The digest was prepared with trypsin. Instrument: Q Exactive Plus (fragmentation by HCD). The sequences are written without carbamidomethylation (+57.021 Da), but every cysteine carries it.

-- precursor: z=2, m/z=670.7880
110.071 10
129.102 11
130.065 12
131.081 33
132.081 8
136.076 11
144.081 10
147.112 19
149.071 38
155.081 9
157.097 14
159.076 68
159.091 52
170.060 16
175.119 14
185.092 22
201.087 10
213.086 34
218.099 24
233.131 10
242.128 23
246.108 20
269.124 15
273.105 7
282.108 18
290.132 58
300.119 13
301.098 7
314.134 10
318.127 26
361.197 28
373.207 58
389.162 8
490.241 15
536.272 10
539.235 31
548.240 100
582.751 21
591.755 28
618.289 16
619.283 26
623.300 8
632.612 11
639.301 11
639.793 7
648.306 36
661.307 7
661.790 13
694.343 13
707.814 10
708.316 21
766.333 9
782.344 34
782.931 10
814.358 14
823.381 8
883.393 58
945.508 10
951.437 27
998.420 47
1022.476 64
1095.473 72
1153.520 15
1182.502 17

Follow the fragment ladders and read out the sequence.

The neutral mass calculated from the precursor m/z 670.7880 and charge 2+ is 1339.561 Da.

The y series goes from the C-terminus, and its starting value is water plus a proton (19.018):
y1 175.119: +156.101 = R
y2 361.197: +186.078 = W
y3 490.241: +129.044 = E
y4 619.283: +129.042 = E
y5 782.344: +163.061 = Y
y6 883.393: +101.049 = T
y7 998.420: +115.027 = D
y8 1095.473: +97.053 = P
y9 1182.502: +87.029 = S
What remains between the final y ion and the whole peptide (MH+)? 158.07 = tentatively A + S, or G + T, order unknown

b ladder from the N-terminus, baseline proton = 1.007:
b2 159.076: +158.069 = tentatively A + S, or G + T, order unknown
b3 246.108: +87.032 = S

Reading, N- to C-terminus: {158.069}SPDTYEEWR (unresolved stretches are given as masses).

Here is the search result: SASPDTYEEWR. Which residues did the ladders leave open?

- SA: calculated 158.069, observed 158.069
Its calculated mass is 1339.568 Da, and the precursor gives 1339.561.

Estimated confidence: high
Labelled peaks:
131.081	a2
136.076	imm(Y)
157.097	internal-SP-28
159.076	b2
159.091	imm(W)
175.119	y1
185.092	internal-SP
213.086	internal-PD
246.108	b3
282.108	internal-SPD-18
300.119	internal-SPD
314.134	internal-PDT
361.197	y2
490.241	y3
539.235	y8-18^2
548.240	y8^2
582.751	y9-18^2
591.755	y9^2
619.283	y4
661.790	p-18^2
782.344	y5
883.393	y6
998.420	y7
1095.473	y8
1182.502	y9